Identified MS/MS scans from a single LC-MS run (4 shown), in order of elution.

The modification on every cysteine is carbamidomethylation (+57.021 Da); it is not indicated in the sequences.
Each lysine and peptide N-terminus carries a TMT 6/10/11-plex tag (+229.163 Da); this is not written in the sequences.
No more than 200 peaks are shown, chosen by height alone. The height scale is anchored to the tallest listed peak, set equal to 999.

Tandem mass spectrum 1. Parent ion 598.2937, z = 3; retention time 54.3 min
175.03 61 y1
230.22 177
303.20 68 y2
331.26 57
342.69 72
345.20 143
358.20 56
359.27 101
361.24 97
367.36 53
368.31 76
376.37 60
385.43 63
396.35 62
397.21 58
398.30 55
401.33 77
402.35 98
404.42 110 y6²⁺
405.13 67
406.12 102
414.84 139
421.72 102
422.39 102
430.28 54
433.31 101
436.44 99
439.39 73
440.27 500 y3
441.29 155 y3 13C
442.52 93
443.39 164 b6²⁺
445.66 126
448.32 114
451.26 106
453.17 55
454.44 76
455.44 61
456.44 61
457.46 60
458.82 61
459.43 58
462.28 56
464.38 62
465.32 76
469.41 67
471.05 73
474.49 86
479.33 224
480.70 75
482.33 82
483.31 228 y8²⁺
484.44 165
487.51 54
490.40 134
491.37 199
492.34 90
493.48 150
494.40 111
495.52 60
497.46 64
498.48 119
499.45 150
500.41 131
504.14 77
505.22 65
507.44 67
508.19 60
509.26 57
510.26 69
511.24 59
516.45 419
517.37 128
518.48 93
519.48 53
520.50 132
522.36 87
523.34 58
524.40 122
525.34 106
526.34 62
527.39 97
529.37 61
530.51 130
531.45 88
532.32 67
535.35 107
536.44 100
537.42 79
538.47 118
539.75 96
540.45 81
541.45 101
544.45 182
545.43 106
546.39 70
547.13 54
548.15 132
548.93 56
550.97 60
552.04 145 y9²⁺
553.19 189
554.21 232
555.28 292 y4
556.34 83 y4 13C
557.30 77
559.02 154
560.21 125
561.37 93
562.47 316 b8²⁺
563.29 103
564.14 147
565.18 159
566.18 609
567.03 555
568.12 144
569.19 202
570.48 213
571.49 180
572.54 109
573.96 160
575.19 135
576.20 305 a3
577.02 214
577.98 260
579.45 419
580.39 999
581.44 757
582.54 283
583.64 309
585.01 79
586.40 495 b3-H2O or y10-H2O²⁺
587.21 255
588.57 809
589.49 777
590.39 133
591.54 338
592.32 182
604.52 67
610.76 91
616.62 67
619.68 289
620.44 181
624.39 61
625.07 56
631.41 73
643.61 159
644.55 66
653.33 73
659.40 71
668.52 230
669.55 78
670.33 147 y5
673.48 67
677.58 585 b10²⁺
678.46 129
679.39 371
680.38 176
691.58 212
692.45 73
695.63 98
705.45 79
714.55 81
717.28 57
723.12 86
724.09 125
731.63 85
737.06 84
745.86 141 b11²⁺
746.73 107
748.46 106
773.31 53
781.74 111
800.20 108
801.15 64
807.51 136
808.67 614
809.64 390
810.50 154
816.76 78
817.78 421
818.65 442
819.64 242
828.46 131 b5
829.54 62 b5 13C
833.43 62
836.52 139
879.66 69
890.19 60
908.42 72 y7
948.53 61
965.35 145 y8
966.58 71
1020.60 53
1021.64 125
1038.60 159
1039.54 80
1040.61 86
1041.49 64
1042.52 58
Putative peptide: LNFSHGTHDDHQR (99%)
Molecular formula: C73[13C]4H114N25[15N]O24
Theoretical neutral mass: 1791.8604 Da

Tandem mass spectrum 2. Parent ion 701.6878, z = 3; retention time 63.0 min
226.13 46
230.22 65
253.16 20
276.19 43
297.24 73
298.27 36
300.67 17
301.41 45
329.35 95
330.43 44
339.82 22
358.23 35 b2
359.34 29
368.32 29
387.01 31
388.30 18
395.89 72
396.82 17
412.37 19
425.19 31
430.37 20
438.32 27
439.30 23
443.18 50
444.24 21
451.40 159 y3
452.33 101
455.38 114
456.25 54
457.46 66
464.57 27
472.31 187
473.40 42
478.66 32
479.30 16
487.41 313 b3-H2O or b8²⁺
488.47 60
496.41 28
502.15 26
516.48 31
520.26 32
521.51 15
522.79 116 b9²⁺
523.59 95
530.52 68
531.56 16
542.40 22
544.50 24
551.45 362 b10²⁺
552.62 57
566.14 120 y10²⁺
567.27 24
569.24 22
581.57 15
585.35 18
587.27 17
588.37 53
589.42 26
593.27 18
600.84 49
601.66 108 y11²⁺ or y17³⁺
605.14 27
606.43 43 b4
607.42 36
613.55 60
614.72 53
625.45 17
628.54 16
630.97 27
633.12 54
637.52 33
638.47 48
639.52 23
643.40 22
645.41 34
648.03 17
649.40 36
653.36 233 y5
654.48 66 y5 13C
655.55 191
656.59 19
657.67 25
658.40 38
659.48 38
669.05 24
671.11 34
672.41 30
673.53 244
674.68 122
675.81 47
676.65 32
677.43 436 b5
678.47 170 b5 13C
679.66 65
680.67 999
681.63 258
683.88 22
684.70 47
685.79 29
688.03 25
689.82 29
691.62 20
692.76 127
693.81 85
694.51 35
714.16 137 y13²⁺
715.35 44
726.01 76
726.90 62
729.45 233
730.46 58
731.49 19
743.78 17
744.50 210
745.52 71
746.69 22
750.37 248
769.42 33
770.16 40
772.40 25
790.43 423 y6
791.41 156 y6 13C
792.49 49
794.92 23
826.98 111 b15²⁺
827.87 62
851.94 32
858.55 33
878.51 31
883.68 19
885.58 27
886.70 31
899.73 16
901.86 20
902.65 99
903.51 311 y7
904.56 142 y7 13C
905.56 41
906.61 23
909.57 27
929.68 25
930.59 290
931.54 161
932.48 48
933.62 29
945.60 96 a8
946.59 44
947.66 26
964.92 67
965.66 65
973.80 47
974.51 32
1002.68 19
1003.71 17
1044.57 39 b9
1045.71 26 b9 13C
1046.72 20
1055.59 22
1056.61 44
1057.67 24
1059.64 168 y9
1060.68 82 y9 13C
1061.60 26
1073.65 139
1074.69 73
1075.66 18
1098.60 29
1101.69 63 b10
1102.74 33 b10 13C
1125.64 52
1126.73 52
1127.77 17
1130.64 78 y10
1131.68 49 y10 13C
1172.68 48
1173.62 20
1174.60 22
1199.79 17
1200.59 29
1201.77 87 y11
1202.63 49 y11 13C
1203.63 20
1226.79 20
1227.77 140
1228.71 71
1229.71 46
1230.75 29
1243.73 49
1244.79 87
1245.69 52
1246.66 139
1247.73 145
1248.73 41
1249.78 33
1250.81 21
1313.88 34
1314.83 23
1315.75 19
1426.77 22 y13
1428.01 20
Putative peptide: AGM(ox)TAPQAAGVIHSDFER (99%)
Molecular formula: C87[13C]4H144N25[15N]O29S
Theoretical neutral mass: 2102.0418 Da

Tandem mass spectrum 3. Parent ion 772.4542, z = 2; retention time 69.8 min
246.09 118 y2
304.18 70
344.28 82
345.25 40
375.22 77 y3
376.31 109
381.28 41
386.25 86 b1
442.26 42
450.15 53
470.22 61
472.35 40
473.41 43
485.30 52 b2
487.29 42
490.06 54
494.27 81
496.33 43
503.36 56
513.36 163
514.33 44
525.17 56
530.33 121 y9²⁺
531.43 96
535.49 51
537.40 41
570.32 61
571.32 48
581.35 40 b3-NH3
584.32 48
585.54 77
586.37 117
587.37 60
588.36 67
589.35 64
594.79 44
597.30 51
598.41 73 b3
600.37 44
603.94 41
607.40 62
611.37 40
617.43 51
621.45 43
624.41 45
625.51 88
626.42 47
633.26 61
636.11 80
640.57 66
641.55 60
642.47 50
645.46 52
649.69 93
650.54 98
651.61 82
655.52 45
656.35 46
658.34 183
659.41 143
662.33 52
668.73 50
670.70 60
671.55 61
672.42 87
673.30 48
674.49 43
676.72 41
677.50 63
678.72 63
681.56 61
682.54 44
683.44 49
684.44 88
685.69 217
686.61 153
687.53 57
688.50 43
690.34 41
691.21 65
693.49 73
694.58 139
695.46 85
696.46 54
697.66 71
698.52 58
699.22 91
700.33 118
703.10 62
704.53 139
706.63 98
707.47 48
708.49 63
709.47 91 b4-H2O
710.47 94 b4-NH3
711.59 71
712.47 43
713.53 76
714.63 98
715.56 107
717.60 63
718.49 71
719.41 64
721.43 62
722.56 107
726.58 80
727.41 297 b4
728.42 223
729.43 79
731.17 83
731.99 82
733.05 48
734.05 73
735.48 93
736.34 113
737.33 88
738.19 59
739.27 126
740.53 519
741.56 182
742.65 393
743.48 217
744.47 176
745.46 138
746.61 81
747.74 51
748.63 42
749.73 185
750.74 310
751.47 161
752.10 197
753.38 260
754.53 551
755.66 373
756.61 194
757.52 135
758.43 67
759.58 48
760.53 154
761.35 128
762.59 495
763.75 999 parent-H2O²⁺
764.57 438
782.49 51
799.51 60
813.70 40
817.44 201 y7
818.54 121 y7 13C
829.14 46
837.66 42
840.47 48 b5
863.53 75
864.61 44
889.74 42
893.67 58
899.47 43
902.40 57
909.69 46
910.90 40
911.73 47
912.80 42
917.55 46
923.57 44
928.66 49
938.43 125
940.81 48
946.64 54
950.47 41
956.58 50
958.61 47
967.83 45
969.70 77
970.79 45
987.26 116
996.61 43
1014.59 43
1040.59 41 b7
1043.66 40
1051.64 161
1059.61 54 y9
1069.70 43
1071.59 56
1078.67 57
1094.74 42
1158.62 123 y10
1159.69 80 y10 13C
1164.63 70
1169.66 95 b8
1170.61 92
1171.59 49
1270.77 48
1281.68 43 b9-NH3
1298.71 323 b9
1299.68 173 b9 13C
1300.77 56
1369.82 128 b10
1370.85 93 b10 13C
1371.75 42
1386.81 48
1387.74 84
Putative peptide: RVLELSLEEAR (99%)
Molecular formula: C64[13C]4H119N18[15N]O21
Theoretical neutral mass: 1542.8932 Da

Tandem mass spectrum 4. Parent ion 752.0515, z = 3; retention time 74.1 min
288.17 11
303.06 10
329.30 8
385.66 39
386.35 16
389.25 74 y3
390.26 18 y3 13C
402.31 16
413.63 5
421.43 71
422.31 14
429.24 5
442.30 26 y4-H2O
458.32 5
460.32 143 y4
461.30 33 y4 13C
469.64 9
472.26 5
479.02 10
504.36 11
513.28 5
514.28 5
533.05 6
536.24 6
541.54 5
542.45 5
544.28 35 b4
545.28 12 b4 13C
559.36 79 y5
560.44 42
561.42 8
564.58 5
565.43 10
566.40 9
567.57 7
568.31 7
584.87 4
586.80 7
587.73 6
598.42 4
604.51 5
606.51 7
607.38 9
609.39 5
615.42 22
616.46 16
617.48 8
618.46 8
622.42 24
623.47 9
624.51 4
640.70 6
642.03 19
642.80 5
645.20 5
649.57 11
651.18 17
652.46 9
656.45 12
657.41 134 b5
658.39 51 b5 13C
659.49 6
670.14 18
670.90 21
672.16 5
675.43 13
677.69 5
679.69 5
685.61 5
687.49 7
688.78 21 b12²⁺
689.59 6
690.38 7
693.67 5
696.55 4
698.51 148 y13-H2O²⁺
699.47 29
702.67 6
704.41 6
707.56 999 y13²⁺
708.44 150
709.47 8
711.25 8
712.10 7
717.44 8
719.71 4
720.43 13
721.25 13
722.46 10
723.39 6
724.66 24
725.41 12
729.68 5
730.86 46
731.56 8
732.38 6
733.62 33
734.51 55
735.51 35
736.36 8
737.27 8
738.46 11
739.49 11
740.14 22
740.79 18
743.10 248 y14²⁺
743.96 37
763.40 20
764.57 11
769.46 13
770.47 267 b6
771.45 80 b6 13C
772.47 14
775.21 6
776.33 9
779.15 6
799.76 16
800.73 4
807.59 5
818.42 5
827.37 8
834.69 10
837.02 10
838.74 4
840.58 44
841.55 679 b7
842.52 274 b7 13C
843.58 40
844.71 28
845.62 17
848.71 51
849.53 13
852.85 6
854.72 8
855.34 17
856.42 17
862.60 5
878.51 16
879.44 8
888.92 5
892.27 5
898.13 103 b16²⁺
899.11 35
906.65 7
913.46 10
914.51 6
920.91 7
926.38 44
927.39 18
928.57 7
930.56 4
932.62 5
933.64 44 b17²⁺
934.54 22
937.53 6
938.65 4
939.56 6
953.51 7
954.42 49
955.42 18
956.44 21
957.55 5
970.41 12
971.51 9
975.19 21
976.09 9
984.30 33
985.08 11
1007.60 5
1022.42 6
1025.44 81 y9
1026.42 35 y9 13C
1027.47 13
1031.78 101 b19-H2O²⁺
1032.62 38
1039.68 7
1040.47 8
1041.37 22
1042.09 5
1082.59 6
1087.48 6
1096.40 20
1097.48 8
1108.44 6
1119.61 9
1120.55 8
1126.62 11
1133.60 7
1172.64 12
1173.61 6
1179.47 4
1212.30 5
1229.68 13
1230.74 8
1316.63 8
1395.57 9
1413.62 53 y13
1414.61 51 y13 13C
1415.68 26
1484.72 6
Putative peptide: AGADIIAPSGM(ox)M(ox)DGFVATIR (98%)
Molecular formula: C94[13C]4H161N24[15N]O31S2
Theoretical neutral mass: 2253.1336 Da

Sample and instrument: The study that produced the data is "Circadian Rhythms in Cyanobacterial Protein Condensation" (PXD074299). The biological material was derived from Synechococcus elongatus PCC 7942 = FACHB-805. The study asks how the circadian clock controls glycogen metabolism in the cyanobacterium Synechococcus elongatus PCC 7942, focusing on rhythmic condensation of glycogen synthase GlgA. Cells collected at dawn and dusk were separated into insoluble pellet and soluble supernatant fractions, and their proteomes were compared by TMT-labelled quantitative proteomics. Conditions of this sample: strain: PCC 7942; time: dawn; extract: soluble supernatant fraction. The digest was prepared with trypsin. Acquired on Orbitrap Fusion Lumos with CID. Low-resolution MS/MS; allow 0.5 m/z on fragment masses.